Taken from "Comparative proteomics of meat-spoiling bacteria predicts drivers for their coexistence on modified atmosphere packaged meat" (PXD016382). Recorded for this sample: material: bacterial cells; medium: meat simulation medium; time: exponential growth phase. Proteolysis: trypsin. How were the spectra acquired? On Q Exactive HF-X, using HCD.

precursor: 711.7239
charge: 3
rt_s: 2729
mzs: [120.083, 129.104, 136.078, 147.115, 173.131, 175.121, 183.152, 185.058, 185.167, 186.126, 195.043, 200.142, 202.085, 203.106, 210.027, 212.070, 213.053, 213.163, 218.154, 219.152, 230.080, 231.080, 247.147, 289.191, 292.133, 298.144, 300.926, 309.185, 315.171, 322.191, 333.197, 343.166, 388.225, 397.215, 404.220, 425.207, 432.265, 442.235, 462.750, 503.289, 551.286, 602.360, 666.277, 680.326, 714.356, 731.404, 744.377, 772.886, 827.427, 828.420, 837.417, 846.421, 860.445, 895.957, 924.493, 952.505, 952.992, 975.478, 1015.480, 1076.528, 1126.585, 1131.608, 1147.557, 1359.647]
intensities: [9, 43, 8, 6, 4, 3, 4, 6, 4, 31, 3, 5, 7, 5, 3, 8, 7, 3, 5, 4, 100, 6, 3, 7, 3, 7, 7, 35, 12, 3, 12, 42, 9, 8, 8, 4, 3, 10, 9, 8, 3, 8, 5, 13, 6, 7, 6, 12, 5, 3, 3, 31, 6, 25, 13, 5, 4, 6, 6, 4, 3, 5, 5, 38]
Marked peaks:
  120.083 imm. F
  129.104 y1-18
  136.078 imm. Y
  147.115 y1
  186.126 y2-18
  203.106 a2
  388.225 y4
  462.750 y8^2
  551.286 y5
  714.356 y6
  731.404 b6
  827.427 y7
  924.493 y8
  1126.585 y10
Assignment: TEKKPFYITTPIYYPSGK (probable)
Mods: none; Formula: C103H153N21O28; Theoretical neutral mass: 2132.1194 Da; Precursor error: +14.3 ppm; Bond coverage: 8 of 17